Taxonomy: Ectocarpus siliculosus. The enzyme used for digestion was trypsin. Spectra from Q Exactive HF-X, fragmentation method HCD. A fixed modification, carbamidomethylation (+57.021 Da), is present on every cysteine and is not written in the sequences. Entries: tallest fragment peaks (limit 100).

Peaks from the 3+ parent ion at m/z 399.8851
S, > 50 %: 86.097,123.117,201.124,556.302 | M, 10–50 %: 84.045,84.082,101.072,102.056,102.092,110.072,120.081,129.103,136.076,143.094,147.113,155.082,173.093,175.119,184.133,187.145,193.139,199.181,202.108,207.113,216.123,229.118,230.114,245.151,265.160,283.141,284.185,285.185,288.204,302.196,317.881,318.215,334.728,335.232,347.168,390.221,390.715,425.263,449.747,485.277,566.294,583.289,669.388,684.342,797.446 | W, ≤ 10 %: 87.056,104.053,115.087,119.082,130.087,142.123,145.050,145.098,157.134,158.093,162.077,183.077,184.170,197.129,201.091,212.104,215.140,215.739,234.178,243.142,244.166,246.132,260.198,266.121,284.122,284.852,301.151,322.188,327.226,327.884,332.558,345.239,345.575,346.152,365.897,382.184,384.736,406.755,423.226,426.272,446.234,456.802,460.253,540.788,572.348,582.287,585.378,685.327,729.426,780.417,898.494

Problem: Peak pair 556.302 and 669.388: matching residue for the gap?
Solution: The residue matching the gap of 113.086 is leucine or isoleucine (L/I), residue mass 113.084.

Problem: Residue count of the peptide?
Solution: It has 10 residues.

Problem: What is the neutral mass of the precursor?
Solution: 1196.633 Da, obtained as 3 × (m/z − 1.00728).

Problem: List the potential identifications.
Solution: VEATQIMHIR (0.99)

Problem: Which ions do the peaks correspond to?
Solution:
* 84.045 = E-H2O immonium
* 86.097 = L/I immonium
* 101.072 = Q immonium
* 102.056 = E immonium
* 104.053 = M immonium
* 110.072 = H immonium
* 158.093 = y1-NH3
* 175.119 = y1
* 201.124 = a2
* 229.118 = b2
* 283.141 = ATQ-H2O internal
* 288.204 = y2
* 301.151 = ATQ internal
* 390.715 = y6-NH3++
* 425.263 = y3
* 449.747 = y7++
* 540.788 = y9-H2O++
* 556.302 = y4
* 669.388 = y5
* 780.417 = y6-NH3
* 797.446 = y6
* 898.494 = y7

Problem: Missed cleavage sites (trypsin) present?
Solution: Zero.